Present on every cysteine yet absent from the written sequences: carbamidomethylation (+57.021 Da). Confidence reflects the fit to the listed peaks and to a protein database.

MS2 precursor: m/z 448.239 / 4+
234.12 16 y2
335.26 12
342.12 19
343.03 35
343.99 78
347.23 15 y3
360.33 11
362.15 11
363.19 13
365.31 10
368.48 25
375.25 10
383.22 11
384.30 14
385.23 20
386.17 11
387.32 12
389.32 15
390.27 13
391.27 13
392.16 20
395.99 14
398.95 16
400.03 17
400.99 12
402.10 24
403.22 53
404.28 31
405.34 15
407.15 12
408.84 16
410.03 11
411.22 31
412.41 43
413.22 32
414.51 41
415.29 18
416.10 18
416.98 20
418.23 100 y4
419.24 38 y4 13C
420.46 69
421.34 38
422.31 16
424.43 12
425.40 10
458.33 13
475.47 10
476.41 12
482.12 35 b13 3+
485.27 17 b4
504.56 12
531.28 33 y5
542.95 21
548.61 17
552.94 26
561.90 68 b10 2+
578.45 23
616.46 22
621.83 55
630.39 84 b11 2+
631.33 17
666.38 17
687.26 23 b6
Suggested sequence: RQAESDHAINHLAISK
Match probability: 99%
Close rivals: nothing close
Elemental formula: C75H124N26O25; Theoretical neutral mass: 1788.9231 Da; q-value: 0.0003; Protein's organism: Trypanosoma cruzi

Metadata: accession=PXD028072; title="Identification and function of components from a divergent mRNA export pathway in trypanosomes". The biological source of the sample is Trypanosoma cruzi Dm28c. The peptides result from digestion with trypsin. Spectrometer: LTQ Orbitrap XL ETD. Fragment m/z values are accurate only to about 0.5.